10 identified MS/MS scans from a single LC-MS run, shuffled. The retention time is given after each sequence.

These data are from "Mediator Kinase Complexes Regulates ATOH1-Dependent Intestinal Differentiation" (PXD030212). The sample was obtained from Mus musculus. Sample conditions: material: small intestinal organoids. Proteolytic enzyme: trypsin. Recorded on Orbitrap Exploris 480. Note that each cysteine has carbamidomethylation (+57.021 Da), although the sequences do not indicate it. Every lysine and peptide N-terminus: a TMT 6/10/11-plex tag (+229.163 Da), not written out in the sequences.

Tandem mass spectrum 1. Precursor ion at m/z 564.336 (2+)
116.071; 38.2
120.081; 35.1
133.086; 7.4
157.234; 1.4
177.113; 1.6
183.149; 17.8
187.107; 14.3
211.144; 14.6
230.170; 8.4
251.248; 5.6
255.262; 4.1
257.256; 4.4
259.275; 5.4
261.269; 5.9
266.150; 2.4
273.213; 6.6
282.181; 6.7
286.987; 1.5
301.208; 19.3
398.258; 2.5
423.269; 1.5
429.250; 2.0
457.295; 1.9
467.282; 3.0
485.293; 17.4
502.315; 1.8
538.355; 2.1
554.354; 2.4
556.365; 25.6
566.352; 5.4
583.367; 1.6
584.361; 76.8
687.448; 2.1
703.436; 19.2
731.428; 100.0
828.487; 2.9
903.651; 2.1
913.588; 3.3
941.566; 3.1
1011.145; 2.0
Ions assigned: y1 (116.071), F immonium (120.081), PL-CO internal (183.149), y2 (187.107), PL internal (211.144), tag ion (230.170), a1 (273.213), y3-H2O (282.181), b1 (301.208), b2 (398.258), FPLA internal (429.250), a3 (457.295), b3-H2O (467.282), b3 (485.293), a4 (556.365), b4-H2O (566.352), b4 (584.361), a5 (703.436), b5 (731.428), b6 (828.487), b7 (941.566)
Proposed sequence: APSVFPLAP 0.99
Elution time: 122.0 minutes

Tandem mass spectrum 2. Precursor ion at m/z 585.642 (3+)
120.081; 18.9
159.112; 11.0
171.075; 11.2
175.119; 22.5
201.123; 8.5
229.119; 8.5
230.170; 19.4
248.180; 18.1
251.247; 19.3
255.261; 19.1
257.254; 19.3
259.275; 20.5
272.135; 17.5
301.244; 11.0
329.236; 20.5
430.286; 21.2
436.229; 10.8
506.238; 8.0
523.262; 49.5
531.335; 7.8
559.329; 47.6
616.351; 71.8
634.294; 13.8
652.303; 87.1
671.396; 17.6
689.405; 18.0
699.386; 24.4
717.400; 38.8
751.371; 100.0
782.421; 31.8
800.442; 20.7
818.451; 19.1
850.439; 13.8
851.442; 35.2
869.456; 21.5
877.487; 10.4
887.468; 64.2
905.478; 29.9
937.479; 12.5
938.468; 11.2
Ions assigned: F immonium (120.081), y1 (175.119), VQ[Deamidated]-CO internal (201.123), VQ[Deamidated] internal (229.119), tag ion (230.170), y2-NH3 (272.135), a1 (301.244), b1 (329.236), b2 (430.286), y3 (436.229), y4-NH3 (506.238), y4 (523.262), a3 (531.335), b3 (559.329), b4 (616.351), y5-H2O (634.294), y5 (652.303), a5 (689.405), b5-H2O (699.386), b5 (717.400), y6 (751.371), b6-H2O (800.442), b6 (818.451), y7 (850.439), a7 (877.487), b7-H2O (887.468), b7 (905.478), y8 (937.479)
Proposed sequence: VTQ[Deamidated]GTTSVVQ[Deamidated]SFNR 0.99
Elution time: 78.0 minutes

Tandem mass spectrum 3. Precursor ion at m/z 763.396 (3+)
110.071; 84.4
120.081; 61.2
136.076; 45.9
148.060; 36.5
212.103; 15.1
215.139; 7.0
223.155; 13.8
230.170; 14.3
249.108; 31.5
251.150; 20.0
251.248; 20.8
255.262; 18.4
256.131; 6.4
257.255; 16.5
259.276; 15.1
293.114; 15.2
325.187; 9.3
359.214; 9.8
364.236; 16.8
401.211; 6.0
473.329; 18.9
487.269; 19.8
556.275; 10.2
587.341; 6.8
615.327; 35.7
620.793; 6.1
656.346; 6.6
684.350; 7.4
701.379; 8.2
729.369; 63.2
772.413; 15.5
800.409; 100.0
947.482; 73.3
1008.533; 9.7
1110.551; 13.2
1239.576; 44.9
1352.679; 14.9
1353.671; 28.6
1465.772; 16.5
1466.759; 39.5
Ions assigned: H immonium (110.071), F immonium (120.081), Y immonium (136.076), y1 (148.060), PN internal (212.103), LT internal (215.139), LH-CO internal (223.155), tag ion (230.170), y2 (249.108), LH internal (251.150), YE internal (293.114), LPN internal (325.187), b1 (359.214), ILH internal (364.236), b2 (487.269), a3 (587.341), b3 (615.327), a4 (701.379), b4 (729.369), a5 (772.413), b5 (800.409), b6 (947.482), b7 (1110.551), b8 (1239.576), b9 (1352.679), b10 (1465.772)
Proposed sequence: EQQNAFYEILHLPNLTE 0.99
Elution time: 137.3 minutes

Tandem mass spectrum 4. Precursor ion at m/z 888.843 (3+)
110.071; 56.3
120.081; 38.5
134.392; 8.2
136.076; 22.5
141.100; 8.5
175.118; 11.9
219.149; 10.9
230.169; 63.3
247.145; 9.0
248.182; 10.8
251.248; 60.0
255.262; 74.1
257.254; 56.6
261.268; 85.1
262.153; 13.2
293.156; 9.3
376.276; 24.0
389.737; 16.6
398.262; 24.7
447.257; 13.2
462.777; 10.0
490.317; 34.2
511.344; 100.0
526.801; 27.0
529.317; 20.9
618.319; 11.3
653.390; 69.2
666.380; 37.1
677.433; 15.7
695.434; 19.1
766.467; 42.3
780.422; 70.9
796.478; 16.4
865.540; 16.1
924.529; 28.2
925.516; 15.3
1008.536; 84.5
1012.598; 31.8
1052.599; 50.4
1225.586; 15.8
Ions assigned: F immonium (120.081), Y immonium (136.076), tag ion (230.169), y1 (376.276), b2 (398.262), y2 (490.317), b3 (511.344), y3 (653.390), b5 (695.434), y4 (766.467), b6 (796.478), y5 (865.540), b7 (924.529), y6 (1012.598), b8 (1052.599)
Proposed sequence: PALPSTQQLSVDSVFVLYNK 0.90
Elution time: 131.4 minutes

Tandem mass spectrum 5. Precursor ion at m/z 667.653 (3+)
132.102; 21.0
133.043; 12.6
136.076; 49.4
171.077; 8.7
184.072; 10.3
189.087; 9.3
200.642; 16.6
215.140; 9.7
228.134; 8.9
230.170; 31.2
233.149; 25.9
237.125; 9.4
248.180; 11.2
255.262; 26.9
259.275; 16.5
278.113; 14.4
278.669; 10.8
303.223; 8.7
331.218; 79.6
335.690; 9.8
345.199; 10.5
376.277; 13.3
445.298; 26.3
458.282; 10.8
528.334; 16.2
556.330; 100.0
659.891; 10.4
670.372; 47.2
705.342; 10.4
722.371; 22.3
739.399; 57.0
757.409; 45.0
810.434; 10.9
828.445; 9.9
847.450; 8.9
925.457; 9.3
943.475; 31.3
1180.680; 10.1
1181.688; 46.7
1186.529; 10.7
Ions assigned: y1 (132.102), C(cam) immonium (133.043), Y immonium (136.076), ST-H2O internal (171.077), ST internal (189.087), y2-H2O (215.140), NL internal (228.134), tag ion (230.170), y2 (233.149), YN internal (278.113), a1 (303.223), b1 (331.218), a3 (528.334), b3 (556.330), b4 (670.372), b5-H2O (739.399), b5 (757.409), b6-H2O (810.434), b6 (828.445), b7-H2O (925.457), b7 (943.475), b9-H2O (1186.529)
Proposed sequence: TPQNSADCTYNLSSTL 0.99
Elution time: 94.8 minutes

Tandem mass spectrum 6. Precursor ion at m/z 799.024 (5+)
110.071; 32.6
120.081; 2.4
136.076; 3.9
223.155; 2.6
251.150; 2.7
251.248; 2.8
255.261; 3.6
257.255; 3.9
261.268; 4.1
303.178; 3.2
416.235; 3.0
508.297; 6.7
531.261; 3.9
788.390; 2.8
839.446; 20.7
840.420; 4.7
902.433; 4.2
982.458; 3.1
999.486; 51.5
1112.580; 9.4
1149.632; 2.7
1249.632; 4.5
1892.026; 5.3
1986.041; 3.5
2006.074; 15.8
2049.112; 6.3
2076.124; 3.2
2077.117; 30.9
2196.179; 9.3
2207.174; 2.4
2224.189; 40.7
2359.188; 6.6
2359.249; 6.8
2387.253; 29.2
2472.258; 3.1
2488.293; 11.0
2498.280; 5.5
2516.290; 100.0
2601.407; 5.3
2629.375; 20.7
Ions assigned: H immonium (110.071), F immonium (120.081), Y immonium (136.076), LH-CO internal (223.155), LH internal (251.150), y2 (303.178), b2 (416.235), b3 (531.261), y6 (788.390), b15+++ (839.446), y7 (902.433), y8-NH3 (982.458), y8 (999.486), y9 (1112.580), b6 (1149.632), y10 (1249.632), b10 (1892.026), y16 (1986.041), b11 (2006.074), b12 (2077.117), b13-NH3 (2207.174), b13 (2224.189), b14 (2387.253), a15 (2488.293), b15-H2O (2498.280), b15 (2516.290), a16 (2601.407), b16 (2629.375)
Proposed sequence: ADN[Deamidated]KFNKEQQNAFYEILHLPNLNEEQR 0.90
Elution time: 110.7 minutes

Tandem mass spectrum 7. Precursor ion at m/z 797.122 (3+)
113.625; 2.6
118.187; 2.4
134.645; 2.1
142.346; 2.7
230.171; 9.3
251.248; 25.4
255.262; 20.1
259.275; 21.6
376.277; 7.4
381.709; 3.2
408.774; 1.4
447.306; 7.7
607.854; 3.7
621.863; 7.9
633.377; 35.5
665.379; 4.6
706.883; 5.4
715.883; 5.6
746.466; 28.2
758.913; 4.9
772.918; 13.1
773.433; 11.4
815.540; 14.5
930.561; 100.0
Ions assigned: tag ion (230.171), y1 (376.277), y2 (447.306), b7++ (621.863), y4 (633.377), b8++ (665.379), b9-H2O++ (706.883), y5 (746.466), b10++ (772.918), b3 (815.540), b4 (930.561)
Proposed sequence: LKDDPSQSTNVLGEAK 0.99
Elution time: 73.0 minutes

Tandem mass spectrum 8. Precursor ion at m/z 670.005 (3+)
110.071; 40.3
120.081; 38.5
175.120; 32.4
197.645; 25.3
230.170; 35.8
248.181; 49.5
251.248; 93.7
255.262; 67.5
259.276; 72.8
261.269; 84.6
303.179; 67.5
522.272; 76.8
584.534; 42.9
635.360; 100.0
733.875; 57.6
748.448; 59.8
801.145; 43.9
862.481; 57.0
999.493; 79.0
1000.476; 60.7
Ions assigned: y1 (175.120), tag ion (230.170), y2 (303.179), b2 (522.272), b3 (635.360), b4 (748.448), b5 (862.481), y8 (999.493)
Proposed sequence: YEILNM[Oxidation]PNLNEEQR 0.98
Elution time: 88.2 minutes

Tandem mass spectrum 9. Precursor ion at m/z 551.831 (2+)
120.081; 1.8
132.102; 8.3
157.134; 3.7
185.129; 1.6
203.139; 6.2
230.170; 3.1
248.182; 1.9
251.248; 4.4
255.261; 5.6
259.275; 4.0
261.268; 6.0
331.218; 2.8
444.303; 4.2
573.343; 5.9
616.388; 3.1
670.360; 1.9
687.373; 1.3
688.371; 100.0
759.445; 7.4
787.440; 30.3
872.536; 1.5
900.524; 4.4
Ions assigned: y1 (132.102), y2-H2O (185.129), y2 (203.139), tag ion (230.170), b1 (331.218), b2 (444.303), b3 (573.343), b4-H2O (670.360), b4 (688.371), a5 (759.445), b5 (787.440), b6 (900.524)
Proposed sequence: TLEDVLAL 0.99
Elution time: 139.1 minutes

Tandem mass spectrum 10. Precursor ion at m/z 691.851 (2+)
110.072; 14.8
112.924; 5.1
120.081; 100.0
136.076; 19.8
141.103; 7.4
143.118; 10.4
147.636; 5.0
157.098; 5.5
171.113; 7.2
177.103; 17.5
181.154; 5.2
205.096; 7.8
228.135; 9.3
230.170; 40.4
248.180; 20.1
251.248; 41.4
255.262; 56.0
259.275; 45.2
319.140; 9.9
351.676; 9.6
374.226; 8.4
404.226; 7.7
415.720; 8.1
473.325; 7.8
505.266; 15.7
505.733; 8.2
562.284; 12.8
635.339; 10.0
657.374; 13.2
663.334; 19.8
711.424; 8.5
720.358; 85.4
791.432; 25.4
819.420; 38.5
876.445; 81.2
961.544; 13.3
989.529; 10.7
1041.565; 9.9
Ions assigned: F immonium (120.081), GL-CO internal (143.118), GV internal (157.098), GL internal (171.113), GF-CO internal (177.103), GF internal (205.096), GLG internal (228.135), tag ion (230.170), y4-H2O (319.140), b2 (374.226), b3 (505.266), b4 (562.284), a5 (635.339), b5 (663.334), b6 (720.358), a7 (791.432), b7 (819.420), b8 (876.445), b9 (989.529)
Proposed sequence: GSMGTGVGLGGFGG 0.99
Elution time: 103.6 minutes